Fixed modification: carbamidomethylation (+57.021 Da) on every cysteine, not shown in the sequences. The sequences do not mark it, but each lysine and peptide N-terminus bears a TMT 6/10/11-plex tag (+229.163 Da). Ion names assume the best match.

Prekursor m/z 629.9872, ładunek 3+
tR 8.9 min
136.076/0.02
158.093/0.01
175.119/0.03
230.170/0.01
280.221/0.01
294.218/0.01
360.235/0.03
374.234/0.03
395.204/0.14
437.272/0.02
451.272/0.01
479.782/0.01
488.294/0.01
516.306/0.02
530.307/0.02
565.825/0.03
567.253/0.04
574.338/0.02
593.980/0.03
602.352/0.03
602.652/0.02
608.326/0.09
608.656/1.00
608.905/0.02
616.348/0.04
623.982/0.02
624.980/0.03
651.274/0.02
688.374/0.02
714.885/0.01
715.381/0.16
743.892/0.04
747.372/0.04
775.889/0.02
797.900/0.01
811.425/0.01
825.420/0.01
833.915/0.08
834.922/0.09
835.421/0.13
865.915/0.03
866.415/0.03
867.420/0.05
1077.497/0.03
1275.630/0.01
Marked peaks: Imm-Y at 136.08; y1-17 at 158.09; y1 at 175.12; intact tag at 230.17; b1^2+ at 294.22; b2^2+ at 374.23; y3 at 395.20; b4^2+ at 451.27; b5^2+ at 479.78; b6^2+ at 530.31; b7^2+ at 565.83; prec-64^3+ at 608.66; b8^2+ at 616.35; prec-18^3+ at 623.98; y12^2+ at 651.27; b11^2+ at 775.89; y11-64 at 1077.50
Candidate peptides:
  KCPGGTATM(+15.99)DGYR 99%
Modified residues: oxidation on M9; Formula: C73[13C]8H132N20[15N]2O25S2; Intensity explained: 57%; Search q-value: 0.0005; Neutral mass: 1886.940 Da; Order not shown by the fragments: P3-G4, M9-D10

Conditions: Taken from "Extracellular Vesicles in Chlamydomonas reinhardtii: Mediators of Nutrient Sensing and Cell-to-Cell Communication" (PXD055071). Origin (species): Chlamydomonas reinhardtii. Cells grown in TAP or nitrogen-free TAP under continuous light at 25 °C; extracellular vesicles isolated from culture medium and proteins analysed by LC-MS/MS on an Orbitrap Fusion. Conditions of this sample: material: extracellular vesicles from culture medium. Cleavage enzyme: trypsin. Fragmentation was carried out by HCD, with Orbitrap Fusion as the instrument.